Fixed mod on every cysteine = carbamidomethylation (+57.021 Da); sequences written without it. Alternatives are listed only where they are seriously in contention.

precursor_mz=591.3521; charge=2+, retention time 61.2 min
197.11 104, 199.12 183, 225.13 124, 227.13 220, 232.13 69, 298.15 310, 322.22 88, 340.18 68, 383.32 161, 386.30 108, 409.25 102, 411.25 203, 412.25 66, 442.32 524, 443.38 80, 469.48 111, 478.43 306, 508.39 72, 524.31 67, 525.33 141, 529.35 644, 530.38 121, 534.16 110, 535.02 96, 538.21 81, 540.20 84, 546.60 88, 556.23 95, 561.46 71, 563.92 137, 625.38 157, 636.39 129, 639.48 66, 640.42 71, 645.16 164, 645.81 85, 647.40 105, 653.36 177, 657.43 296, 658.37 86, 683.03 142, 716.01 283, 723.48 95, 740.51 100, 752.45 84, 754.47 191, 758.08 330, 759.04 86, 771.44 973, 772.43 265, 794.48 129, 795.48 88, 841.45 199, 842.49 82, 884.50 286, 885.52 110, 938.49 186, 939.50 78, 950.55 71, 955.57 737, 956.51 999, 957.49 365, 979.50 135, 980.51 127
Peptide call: LIAINQSPIGR, 0.99
Modifications: none; Chemical formula: C52H92N16O15; Precursor error: -2.7 ppm; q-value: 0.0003; Protein match: UvrABC system protein A (uvrA, Q601B4); Taxon: Mesomycoplasma hyopneumoniae; Residues whose order the peaks leave open: P8-I9, G10-R11
Marked peaks: 199.12 = a2, 227.13 = b2, 232.13 = y2, 298.15 = b3, 383.32 = a4, 386.30 = y7²⁺, 411.25 = b4, 412.25 = b4 isotope, 442.32 = y4, 443.38 = y4 isotope, 478.43 = y9²⁺, 508.39 = b5-NH3, 525.33 = b5, 529.35 = y5, 530.38 = y5 isotope, 625.38 = a6, 636.39 = b6-NH3, 639.48 = y6-H2O, 640.42 = y6-NH3, 653.36 = b6, 657.43 = y6, 658.37 = y6 isotope, 723.48 = b7-NH3, 740.51 = b7, 771.44 = y7, 772.43 = y7 isotope, 884.50 = y8, 885.52 = y8 isotope, 938.49 = y9-NH3, 939.50 = y9-NH3 isotope, 950.55 = b9, 955.57 = y9

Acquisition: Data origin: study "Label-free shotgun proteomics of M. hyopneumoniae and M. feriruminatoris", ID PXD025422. Species listed for the study: Mesomycoplasma hyopneumoniae 232 and Mycoplasma feriruminatoris. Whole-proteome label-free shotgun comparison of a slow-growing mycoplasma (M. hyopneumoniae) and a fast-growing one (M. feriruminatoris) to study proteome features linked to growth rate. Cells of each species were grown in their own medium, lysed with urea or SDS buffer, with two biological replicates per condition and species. Recorded for this sample: strain: 232; material: cells; medium: Hayflick medium without glucose with 0.5% sodium pyruvate; time: 48 h growth. The protease here was trypsin. Acquisition details: instrument LTQ Orbitrap Velos, fragmentation CID. Low-resolution MS/MS; allow 0.5 m/z on fragment masses.